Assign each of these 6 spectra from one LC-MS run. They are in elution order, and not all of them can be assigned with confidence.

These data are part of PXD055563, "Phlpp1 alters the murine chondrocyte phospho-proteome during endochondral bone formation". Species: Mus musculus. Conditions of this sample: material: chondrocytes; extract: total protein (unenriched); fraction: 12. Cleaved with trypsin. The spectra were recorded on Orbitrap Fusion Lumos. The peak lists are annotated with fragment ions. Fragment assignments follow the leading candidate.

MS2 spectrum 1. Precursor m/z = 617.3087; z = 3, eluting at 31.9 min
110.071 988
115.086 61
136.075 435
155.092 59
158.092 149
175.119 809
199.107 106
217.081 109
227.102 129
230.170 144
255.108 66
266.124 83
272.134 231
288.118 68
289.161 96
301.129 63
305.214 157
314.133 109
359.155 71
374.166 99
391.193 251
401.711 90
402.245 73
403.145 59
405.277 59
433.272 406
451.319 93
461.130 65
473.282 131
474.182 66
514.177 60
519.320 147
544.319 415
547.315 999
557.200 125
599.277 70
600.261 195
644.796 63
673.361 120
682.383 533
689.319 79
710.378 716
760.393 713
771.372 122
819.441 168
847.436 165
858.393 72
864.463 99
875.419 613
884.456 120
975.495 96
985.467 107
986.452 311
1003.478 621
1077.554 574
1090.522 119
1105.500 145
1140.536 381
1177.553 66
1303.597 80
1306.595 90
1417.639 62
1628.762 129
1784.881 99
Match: not identified
Observed mass: 1848.904 Da

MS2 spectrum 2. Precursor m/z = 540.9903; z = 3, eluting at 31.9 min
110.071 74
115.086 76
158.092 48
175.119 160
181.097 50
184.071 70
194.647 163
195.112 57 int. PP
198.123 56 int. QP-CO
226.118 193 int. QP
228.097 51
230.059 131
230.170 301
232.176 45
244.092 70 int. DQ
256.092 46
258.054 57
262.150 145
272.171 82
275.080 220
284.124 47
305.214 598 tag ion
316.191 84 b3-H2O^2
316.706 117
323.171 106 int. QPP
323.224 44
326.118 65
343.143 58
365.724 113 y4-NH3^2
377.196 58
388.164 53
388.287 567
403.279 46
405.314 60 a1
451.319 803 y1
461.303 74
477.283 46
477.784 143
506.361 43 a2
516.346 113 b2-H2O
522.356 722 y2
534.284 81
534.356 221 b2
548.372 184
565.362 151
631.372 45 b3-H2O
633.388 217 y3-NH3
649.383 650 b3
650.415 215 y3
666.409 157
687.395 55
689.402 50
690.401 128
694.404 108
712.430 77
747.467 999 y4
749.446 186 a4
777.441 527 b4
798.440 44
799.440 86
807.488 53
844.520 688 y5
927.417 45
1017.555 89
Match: K[TMTpro]TDQPPQAK[TMTpro] (75%); alternatively [TMTpro]-KTDQPPQAK[TMTpro] (25%)
Organism: Mus musculus
Observed mass: 1619.949 Da

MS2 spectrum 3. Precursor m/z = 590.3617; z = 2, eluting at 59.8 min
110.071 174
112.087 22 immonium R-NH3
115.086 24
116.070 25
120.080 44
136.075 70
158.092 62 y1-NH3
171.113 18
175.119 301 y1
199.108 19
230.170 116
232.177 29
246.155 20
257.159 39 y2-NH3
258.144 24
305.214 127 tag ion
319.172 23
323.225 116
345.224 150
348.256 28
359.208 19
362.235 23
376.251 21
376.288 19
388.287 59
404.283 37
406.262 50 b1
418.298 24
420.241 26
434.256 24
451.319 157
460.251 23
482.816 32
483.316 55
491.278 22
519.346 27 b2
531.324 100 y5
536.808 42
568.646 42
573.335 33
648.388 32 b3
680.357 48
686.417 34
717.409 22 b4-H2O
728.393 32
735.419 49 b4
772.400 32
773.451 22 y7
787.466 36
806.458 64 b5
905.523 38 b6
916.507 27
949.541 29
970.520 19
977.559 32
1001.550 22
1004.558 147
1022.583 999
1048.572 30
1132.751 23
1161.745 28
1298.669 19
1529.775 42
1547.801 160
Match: [TMTpro]-TLESAVVR as its M+1 isotope (90%)
Calculated mass: 1177.6991 Da
Share of listed intensity explained: 22%
Organism: Mus musculus
Observed mass: 1178.709 Da (M+1 peak)

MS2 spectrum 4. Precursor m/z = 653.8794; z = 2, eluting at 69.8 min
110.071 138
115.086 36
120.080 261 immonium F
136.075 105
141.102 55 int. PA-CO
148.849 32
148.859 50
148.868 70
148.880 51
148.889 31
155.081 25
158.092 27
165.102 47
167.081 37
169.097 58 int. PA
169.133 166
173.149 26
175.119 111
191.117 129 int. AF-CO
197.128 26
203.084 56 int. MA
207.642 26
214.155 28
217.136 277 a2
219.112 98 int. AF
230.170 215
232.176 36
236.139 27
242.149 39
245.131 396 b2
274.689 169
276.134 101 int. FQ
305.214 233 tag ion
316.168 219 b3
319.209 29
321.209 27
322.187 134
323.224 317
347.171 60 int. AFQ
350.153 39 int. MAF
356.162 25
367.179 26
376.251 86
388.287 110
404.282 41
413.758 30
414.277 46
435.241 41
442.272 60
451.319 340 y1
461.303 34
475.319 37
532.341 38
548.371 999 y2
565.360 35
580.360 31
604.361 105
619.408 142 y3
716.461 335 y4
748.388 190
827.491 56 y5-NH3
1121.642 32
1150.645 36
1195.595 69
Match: LMAFQPAPK[TMTpro] (99%)
Calculated mass: 1305.7440 Da
Share of listed intensity explained: 55%
Organism: Mus musculus
Observed mass: 1305.744 Da

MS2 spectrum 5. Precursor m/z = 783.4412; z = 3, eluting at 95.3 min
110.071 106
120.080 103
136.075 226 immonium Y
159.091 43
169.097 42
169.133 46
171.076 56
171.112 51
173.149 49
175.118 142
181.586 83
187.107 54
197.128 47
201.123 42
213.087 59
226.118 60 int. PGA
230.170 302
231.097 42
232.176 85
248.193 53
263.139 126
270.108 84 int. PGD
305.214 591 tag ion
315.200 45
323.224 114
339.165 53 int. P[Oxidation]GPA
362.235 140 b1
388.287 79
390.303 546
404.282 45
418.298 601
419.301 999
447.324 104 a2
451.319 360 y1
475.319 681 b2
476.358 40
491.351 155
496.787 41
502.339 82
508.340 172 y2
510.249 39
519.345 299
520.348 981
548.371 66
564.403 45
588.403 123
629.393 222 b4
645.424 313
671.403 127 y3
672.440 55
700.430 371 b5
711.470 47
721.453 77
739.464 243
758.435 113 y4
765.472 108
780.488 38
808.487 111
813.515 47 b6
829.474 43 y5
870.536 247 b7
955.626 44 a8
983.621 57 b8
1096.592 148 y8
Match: [TMTpro]-GLPGAIGLPGDP[Oxidation]GPASYGK[TMTpro] (65%)
Observed mass: 2347.302 Da

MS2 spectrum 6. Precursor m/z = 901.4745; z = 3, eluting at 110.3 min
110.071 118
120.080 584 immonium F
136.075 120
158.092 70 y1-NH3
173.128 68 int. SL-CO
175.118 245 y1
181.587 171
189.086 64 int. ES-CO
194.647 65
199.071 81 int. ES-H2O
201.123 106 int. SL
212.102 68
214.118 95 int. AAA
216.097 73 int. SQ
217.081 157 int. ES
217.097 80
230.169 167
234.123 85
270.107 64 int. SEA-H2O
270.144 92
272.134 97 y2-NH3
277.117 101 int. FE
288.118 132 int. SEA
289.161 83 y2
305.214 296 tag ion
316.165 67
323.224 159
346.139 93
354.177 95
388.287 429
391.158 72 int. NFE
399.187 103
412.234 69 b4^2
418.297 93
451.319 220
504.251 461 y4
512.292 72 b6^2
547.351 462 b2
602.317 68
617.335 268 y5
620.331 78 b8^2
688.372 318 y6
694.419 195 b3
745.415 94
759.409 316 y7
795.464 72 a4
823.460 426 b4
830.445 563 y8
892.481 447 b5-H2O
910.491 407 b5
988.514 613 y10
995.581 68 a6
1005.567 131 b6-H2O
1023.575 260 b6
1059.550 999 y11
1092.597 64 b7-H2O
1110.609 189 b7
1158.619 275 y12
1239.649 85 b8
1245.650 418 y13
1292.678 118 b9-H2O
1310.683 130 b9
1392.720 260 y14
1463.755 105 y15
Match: K[TMTpro]NFESLSEAFSVASAAAALSQNR (99%)
Calculated mass: 2701.3996 Da
Share of listed intensity explained: 81%
Organism: Mus musculus
Observed mass: 2701.402 Da